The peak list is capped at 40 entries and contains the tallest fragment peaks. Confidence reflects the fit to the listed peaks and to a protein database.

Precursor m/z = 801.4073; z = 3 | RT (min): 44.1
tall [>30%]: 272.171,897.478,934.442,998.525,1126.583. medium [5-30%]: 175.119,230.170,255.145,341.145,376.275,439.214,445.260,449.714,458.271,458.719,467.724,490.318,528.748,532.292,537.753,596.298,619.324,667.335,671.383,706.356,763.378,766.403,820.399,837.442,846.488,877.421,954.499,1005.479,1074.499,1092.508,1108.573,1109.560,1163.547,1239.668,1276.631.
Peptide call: (+229.16)-NTSSSGGGGASALQTPENVSVPR
Assignment confidence: very high, 99%
Other contenders: none
Calculated mass: 2401.2036 Da
Precursor error: -1.5 ppm
Bonds covered: 18 of 22
From protein: Proteasomal ubiquitin receptor ADRM1 homolog (Rpn13, Q7K2G1)
Residues: 182-204
Precursor neutral mass: 2401.200 Da
Residues whose order the peaks leave open: N1-T2, P16-E17, N18-V19, S20-V21
What each peak is:
mz,ion
175.119,y1
272.171,y2
458.271,y4
671.383,y6
897.478,y8
998.525,y9
1126.583,y10
1239.668,y11
445.260,b2
532.292,b3
619.324,b4
706.356,b5
763.378,b6
820.399,b7
877.421,b8
934.442,b9
1005.479,b10
1092.508,b11
1163.547,b12
1276.631,b13
255.145,y2-NH3
1108.573,y10-H2O
1109.560,y10-NH3
1074.499,b11-H2O
341.145,internal-PEN
230.170,tag ion

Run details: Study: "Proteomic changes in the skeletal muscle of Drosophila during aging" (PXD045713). organism=Drosophila melanogaster. Recorded for this sample: run type: fraction series; strain: w1118; material: thorax (skeletal muscle), male; mixed conditions: age 1 week and 8 weeks; fraction: 6. The enzyme used for digestion was trypsin. Instrument: Orbitrap Fusion (fragmentation by HCD).